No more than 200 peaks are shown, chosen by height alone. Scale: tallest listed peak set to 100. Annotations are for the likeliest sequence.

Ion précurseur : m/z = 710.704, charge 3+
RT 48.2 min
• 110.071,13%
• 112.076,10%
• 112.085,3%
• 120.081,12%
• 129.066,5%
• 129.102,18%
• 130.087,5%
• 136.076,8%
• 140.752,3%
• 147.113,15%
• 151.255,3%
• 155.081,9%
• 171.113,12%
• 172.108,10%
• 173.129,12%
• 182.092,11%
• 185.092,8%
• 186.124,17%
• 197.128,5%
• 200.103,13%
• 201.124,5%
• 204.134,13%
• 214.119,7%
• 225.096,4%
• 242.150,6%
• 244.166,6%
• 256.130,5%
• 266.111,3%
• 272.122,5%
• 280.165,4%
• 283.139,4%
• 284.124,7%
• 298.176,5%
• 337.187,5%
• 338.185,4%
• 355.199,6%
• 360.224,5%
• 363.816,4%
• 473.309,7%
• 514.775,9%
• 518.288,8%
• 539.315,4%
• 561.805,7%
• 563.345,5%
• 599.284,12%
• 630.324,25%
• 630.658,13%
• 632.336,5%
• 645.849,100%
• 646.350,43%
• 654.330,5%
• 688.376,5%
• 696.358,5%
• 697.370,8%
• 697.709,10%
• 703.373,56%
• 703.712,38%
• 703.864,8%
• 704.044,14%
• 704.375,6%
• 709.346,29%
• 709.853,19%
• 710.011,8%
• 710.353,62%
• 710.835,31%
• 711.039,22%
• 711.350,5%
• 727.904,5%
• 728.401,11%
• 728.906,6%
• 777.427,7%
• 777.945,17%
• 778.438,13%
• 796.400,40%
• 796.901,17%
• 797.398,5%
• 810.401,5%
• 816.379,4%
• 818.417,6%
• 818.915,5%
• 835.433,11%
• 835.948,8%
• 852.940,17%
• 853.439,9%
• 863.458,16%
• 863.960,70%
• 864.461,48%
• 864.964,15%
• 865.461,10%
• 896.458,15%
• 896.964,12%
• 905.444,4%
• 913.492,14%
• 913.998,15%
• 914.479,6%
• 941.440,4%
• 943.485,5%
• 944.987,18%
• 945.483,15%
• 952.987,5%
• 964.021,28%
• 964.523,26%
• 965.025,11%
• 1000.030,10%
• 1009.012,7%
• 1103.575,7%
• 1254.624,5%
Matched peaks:
518.288  y10(2+)
561.805  y11(2+)
645.849  y13(2+)
796.400  y15(2+)
852.940  y16(2+)
896.458  y17(2+)
944.987  y18(2+)
630.324  y18(3+)
1009.012  y20(2+)
171.113  b2
242.150  b3
539.315  b6
256.130  int(APS)
280.165  int(PSL-H2O)
284.124  int(DPA)
298.176  int(PSL)
599.284  int(PSLWD)
112.085  immonium R-NH3
630.658  y18(3+) M+1
646.350  y13(2+) M+1
796.901  y15(2+) M+1
797.398  y15(2+) M+2
853.439  y16(2+) M+1
896.964  y17(2+) M+1
945.483  y18(2+) M+1
Best hit: LGAPSLWDPASPAPTSGPRPR 99%
Chemical formula: C95H148N28O28
Theoretical neutral mass: 2129.1018 Da
Bond coverage: 9 of 20
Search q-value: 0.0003
Protein match: PHD finger protein 1 (Phf1, Q9Z1B8)
Taxon: Mus musculus
Residues the ladder does not order: W7-D8, P9-A10, P12-R21

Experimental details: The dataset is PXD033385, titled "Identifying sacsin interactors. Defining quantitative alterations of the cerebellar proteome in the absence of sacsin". The study covers Homo sapiens and Mus musculus. Sample conditions: strain: C57BL/6; material: cerebellum; genotype: Sacs knockout; extract: whole tissue lysate (8 M urea); method: Orbitrap Exploris 480. Digestion: trypsin. Which fragmentation method? HCD.